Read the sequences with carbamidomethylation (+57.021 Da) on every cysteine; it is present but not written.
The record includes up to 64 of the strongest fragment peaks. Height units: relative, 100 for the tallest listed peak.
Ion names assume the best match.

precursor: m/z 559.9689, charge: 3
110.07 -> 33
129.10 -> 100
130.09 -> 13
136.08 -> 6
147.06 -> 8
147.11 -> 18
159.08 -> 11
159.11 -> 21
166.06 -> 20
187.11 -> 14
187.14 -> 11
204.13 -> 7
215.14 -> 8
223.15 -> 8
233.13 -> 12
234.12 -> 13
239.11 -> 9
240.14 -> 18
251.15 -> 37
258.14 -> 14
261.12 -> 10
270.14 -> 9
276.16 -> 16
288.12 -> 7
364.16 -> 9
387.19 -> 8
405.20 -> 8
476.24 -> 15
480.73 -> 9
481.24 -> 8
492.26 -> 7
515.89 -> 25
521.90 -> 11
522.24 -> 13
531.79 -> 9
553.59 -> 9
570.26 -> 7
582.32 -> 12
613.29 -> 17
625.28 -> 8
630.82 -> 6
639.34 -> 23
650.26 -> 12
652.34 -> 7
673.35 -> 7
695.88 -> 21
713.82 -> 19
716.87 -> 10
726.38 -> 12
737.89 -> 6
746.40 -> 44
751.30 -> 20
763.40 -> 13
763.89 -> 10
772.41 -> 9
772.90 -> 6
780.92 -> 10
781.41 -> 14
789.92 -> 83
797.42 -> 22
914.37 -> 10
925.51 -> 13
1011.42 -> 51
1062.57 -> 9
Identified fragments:
ion	m/z
y1+	147.11
y2+	276.16
y3+	405.20
y4+	476.24
y5+	613.29
y6+	726.38
y7+	797.42
y8+	925.51
y9+	1062.57
y9++	531.79
y10++	582.32
y11++	639.34
y12++	695.88
y13++	746.40
y14++	789.92
b2+	187.11
y1-H2O+	129.10
y1-NH3+	130.09
y2-H2O+	258.14
y3-H2O+	387.19
y11-NH3++	630.82
y13-NH3++	737.89
y14-H2O++	780.92
y14-NH3++	781.41
b3-H2O+	270.14
a2+	159.11
internal TL-CO	187.14
internal TL	215.14
internal IH-CO	223.15
internal TH	239.11
internal IH	251.15
H immonium	110.07
First choice: VSTLNTHKAIHAEEK
Confidence: 99%
Modified residues: none
Chemical formula: C72H120N22O24
Monoisotopic mass: 1676.8846 Da
Precursor error: +0.2 ppm
Bonds covered: 14 of 14
Precursor neutral mass: 1676.885 Da
Order not shown by the fragments: none

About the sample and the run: Ions fragmented via HCD. Origin: chemical peptide synthesis.